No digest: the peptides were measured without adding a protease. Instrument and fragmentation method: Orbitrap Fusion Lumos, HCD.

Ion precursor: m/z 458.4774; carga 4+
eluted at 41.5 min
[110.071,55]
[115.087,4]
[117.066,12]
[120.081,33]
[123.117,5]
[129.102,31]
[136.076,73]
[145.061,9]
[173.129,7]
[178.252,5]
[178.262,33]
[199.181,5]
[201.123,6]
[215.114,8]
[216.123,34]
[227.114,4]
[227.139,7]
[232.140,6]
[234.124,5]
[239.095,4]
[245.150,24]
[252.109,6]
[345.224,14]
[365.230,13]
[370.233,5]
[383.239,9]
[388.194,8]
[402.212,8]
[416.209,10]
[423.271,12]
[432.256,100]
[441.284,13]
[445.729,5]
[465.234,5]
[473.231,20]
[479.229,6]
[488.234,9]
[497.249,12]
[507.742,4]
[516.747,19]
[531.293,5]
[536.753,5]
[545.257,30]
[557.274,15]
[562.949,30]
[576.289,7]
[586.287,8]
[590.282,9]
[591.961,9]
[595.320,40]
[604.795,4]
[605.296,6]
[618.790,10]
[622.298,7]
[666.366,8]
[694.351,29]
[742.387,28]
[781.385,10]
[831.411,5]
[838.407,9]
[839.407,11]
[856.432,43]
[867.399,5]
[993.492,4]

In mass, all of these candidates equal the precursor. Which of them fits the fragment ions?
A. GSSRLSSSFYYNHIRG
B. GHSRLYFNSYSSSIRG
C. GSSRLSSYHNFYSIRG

The peptide is GSSRLSSYHNFYSIRG (C). Count the b and y ions that match: 8 for A, 6 for B and 17 for C.

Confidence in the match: high
Explained peaks: 232.140: y2; 345.224: y3; 432.256: y4; 595.320: y5; 742.387: y6; 856.432: y7; 993.492: y8; 497.249: y8^2; 622.298: y10^2; 562.949: y14^3; 591.961: y15^3; 145.061: b2; 388.194: b4; 838.407: b8; 488.234: b9^2; 545.257: b10^2; 618.790: b11^2; 215.114: y2-NH3; 839.407: y7-NH3; 479.229: b9-H2O^2; 117.066: a2; 173.129: int(LS-CO); 201.123: int(LS); 252.109: int(HN); 110.071: imm(H); 120.081: imm(F); 136.076: imm(Y)